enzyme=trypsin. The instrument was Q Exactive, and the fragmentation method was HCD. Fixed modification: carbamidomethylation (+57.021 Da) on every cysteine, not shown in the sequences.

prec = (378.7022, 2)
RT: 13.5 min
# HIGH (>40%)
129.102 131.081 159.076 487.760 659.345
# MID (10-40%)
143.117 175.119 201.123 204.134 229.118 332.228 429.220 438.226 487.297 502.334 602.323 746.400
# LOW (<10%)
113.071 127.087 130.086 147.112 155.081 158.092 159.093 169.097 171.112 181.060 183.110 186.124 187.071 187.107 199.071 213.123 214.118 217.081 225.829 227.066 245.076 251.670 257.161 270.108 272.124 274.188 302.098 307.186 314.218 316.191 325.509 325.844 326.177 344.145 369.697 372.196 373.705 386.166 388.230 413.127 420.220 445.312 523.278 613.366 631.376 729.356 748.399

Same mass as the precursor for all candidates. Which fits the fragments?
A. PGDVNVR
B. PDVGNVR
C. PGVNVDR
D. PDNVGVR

A fits best.

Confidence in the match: 99%
Peak assignments: {"y(1)+": 175.12, "y(2)+": 274.19, "y(3)+": 388.23, "y(4)+": 487.30, "y(5)+": 602.32, "y(6)+": 659.35, "b(2)+": 155.08, "b(3)+": 270.11, "y(1)-NH3+": 158.09, "y(2)-NH3+": 257.16, "a(2)+": 127.09, "precursor-H2O++": 369.70}